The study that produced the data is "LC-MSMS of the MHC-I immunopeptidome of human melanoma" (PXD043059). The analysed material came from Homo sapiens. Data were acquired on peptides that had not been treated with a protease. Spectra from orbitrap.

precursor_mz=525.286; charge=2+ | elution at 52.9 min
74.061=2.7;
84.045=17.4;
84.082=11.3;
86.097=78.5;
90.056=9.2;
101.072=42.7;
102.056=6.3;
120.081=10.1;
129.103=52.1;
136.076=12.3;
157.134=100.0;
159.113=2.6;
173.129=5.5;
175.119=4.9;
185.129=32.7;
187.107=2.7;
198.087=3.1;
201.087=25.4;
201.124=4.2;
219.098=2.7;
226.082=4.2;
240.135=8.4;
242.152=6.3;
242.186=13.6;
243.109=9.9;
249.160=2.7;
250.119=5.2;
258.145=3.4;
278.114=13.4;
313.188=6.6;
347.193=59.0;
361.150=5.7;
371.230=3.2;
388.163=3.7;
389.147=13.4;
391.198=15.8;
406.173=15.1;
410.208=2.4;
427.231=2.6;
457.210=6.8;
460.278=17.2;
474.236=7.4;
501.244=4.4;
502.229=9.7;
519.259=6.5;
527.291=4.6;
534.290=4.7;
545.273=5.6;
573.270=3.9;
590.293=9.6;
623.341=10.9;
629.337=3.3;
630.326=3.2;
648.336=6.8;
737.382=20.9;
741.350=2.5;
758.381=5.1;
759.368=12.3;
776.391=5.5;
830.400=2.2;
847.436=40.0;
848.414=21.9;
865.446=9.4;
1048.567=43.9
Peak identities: y1 +A 90.056, y2 +E 219.098, y3 +K 347.193, y4 +I 460.278, y5 +Y 623.341, y6 +N 737.382, y7 +Q 865.446, b2 +AL 185.129, b3 +Q 313.188, b4 +N 427.231, b5 +Y 590.293, y2-H2O 201.087, y7-H2O 847.436, y7-NH3 848.414, b4-NH3 410.208, b5-NH3 573.270, a2 157.134, int(KE-H2O) 240.135, int(LQ) 242.152, int(IK) 242.186, int(QN) 243.109, int(NY-CO) 250.119, int(KE) 258.145, int(NY) 278.114, int(IKE) 371.230, int(NYI) 391.198, int(QNY) 406.173, int(LQNY) 519.259, int(YIKE) 534.290, immonium E-H2O 84.045, immonium K-NH3 84.082, immonium L/I 86.097, immonium Q 101.072, immonium E 102.056, immonium Y 136.076
Ranking:
  ALQNYIKEA (firm, 99%)
PTMs: none
Chemical formula: C47H76N12O15
Matched intensity: 73%
Cleavages seen: 7 of 8
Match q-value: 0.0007
Order taken from the database: A1-L2